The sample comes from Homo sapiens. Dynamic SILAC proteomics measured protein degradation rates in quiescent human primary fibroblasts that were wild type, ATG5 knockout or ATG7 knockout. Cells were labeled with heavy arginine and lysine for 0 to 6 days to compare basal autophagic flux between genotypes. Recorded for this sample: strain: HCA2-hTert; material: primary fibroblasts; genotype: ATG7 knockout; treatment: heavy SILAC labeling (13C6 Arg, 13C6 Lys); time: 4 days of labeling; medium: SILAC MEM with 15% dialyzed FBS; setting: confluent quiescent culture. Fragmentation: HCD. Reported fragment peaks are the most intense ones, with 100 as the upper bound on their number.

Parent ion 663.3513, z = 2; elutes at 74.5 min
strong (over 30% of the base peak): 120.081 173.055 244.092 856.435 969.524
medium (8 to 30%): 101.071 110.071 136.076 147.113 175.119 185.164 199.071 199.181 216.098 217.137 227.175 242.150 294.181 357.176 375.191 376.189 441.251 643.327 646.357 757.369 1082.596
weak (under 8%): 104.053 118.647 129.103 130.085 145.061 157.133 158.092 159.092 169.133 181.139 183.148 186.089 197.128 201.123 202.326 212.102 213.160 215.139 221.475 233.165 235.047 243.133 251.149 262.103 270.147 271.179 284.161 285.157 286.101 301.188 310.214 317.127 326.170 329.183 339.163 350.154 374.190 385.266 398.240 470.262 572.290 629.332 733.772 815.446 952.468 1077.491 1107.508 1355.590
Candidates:
- DGALLVNAMFFK (0.99)
Mods: none
Error: +2.3 ppm
Cleavages seen: 10 of 11
Observed mass: 1324.688 Da
Fragment annotation: imm M = 104.053 | imm F = 120.081 | y1-H2O = 129.103 | y1-NH3 = 130.085 | a2 = 145.061 | y1 = 147.113 | internal NA-CO = 158.092 | b2 = 173.055 | internal LV-CO = 185.164 | internal NA = 186.089 | internal LL-CO = 199.181 | internal LV = 213.160 | a3 = 216.098 | internal LL = 227.175 | internal GAL = 242.150 | b3 = 244.092 | internal VNA = 285.157 | y2 = 294.181 | internal NAM = 317.127 | a4 = 329.183 | b4-H2O = 339.163 | internal AMF = 350.154 | b4 = 357.176 | internal LVNA = 398.240 | y3 = 441.251 | b5 = 470.262 | y4 = 572.290 | y5 = 643.327 | y6 = 757.369 | y7 = 856.435 | y8 = 969.524 | y9 = 1082.596